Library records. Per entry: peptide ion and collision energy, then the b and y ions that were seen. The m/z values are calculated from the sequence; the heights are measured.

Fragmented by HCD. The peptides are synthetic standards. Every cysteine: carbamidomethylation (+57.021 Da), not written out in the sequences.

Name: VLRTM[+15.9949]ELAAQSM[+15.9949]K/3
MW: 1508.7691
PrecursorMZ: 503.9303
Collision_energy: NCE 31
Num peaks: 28
147.1128 16 y1
213.1598 8 b2
255.1230 1 y4++
290.6416 4 y5++
294.1482 8 y2
309.1756 13 b5++
326.1602 3 y6++
369.2609 5 b3
373.6969 56 b6++
381.1802 24 y3
382.7022 3 y7++
430.2390 16 b7++
465.7575 6 b8++
470.3085 2 b4
501.2761 2 b9++
509.2388 25 y4
580.2759 66 y5
608.8214 4 b11++
617.3439 24 b5
649.3156 21 y11++
651.3130 100 y6
705.8576 29 y12++
746.3865 97 b6
764.3971 9 y7
859.4706 18 b7
893.4397 2 y8
930.5077 9 b8
1001.5448 3 b9

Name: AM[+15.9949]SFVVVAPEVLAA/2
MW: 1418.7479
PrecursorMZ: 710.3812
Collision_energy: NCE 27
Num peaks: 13
161.0921 66 y2
219.0798 28 b2
274.1761 29 y3
373.2445 9 y4
453.1802 24 b4
552.2487 48 b5
599.3399 96 y6
651.3171 77 b6
670.3770 90 y7
750.3855 71 b7
821.4226 100 b8
1047.5179 75 b10
1146.5863 57 b11

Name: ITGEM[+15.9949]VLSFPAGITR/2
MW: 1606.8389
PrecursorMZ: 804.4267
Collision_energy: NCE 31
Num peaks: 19
175.1190 6 y1
215.1390 10 b2
272.1605 3 b3
276.1666 8 y2
389.2507 1 y3
401.2031 7 b4
446.2722 4 y4
517.3093 4 y5
548.2385 7 b5
614.3621 71 y6
647.3069 12 b6
760.3909 2 b7
761.4304 37 y7
848.4625 100 y8
961.5466 91 y9
1060.6150 35 y10
1207.6504 10 y11
1393.7144 6 y13
1494.7621 1 y14

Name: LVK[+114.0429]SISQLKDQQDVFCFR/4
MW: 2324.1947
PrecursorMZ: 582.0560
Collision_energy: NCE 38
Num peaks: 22
175.1190 13 y1
213.1598 11 b2
241.6126 1 y3++
315.1469 3 y4++
322.1874 13 y2
371.7265 1 b6++
455.2976 11 b3
482.2180 39 y3
542.3297 5 b4
629.2864 100 y4
655.4138 4 b5
671.8141 4 y10++
677.8881 2 b11++
728.3549 29 y5
799.4308 2 b13++
843.3818 16 y6
870.5043 3 b7
971.4404 2 y7
983.5884 2 b8
1099.4989 3 y8
1214.5259 5 y9
1342.6208 1 y10